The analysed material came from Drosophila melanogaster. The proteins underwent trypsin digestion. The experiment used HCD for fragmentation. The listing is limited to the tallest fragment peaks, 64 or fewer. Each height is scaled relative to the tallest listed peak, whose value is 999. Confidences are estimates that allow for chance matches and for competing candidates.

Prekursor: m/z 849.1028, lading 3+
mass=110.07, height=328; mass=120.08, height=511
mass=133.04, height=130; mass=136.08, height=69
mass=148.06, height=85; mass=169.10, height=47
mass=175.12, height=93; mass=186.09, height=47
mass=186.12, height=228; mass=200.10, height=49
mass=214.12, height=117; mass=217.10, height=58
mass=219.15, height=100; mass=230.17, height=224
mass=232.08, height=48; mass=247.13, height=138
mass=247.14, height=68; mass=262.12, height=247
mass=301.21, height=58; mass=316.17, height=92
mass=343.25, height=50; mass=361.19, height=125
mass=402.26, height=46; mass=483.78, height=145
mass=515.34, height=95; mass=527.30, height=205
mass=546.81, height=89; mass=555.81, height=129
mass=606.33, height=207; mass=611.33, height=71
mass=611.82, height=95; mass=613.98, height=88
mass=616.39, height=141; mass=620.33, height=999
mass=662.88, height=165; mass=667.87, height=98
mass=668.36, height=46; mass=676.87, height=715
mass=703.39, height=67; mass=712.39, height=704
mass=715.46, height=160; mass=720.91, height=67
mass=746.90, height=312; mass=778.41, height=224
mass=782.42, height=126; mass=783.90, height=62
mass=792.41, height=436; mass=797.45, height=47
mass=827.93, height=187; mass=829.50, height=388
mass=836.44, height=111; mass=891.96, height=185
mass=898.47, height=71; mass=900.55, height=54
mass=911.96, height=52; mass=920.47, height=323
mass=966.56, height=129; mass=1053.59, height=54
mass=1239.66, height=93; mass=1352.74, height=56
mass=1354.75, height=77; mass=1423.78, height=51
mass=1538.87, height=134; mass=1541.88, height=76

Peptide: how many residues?
Number of residues: 22.

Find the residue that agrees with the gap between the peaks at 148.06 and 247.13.
Between the peaks lies a gap of 99.07, matching valine (V), for which the residue mass is 99.07.

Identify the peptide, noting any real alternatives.
(tmt)-ATITVNHSGELAC(cam)AQGVVFNVE
Certainty: 99%
Alternatives: none

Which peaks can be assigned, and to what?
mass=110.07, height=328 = Imm-H; mass=120.08, height=511 = Imm-F
mass=133.04, height=130 = Imm-C(cam); mass=136.08, height=69 = ?
mass=148.06, height=85 = y1; mass=169.10, height=47 = ?
mass=175.12, height=93 = ?; mass=186.09, height=47 = internal-QG
mass=186.12, height=228 = internal-VN-CO; mass=200.10, height=49 = internal-AQ
mass=214.12, height=117 = internal-VN; mass=217.10, height=58 = ?
mass=219.15, height=100 = internal-VF-CO; mass=230.17, height=224 = tag ion
mass=232.08, height=48 = internal-AC(cam); mass=247.13, height=138 = y2
mass=247.14, height=68 = internal-VF; mass=262.12, height=247 = internal-FN
mass=301.21, height=58 = b1; mass=316.17, height=92 = ?
mass=343.25, height=50 = ?; mass=361.19, height=125 = internal-VFN
mass=402.26, height=46 = b2; mass=483.78, height=145 = b7++
mass=515.34, height=95 = b3; mass=527.30, height=205 = b8++
mass=546.81, height=89 = b9-H2O++; mass=555.81, height=129 = b9++
mass=606.33, height=207 = ?; mass=611.33, height=71 = b10-H2O++
mass=611.82, height=95 = b10-NH3++; mass=613.98, height=88 = ?
mass=616.39, height=141 = b4; mass=620.33, height=999 = b10++
mass=662.88, height=165 = ?; mass=667.87, height=98 = b11-H2O++
mass=668.36, height=46 = b11-NH3++; mass=676.87, height=715 = b11++
mass=703.39, height=67 = b12-H2O++; mass=712.39, height=704 = b12++
mass=715.46, height=160 = b5; mass=720.91, height=67 = ?
mass=746.90, height=312 = ?; mass=778.41, height=224 = ?
mass=782.42, height=126 = ?; mass=783.90, height=62 = b13-NH3++
mass=792.41, height=436 = b13++; mass=797.45, height=47 = ?
mass=827.93, height=187 = b14++; mass=829.50, height=388 = b6
mass=836.44, height=111 = ?; mass=891.96, height=185 = b15++
mass=898.47, height=71 = ?; mass=900.55, height=54 = ?
mass=911.96, height=52 = b16-NH3++; mass=920.47, height=323 = b16++
mass=966.56, height=129 = b7; mass=1053.59, height=54 = b8
mass=1239.66, height=93 = b10; mass=1352.74, height=56 = b11
mass=1354.75, height=77 = ?; mass=1423.78, height=51 = b12
mass=1538.87, height=134 = ?; mass=1541.88, height=76 = ?

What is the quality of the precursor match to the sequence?
The computed m/z is 849.1021; the error is therefore +0.8 ppm.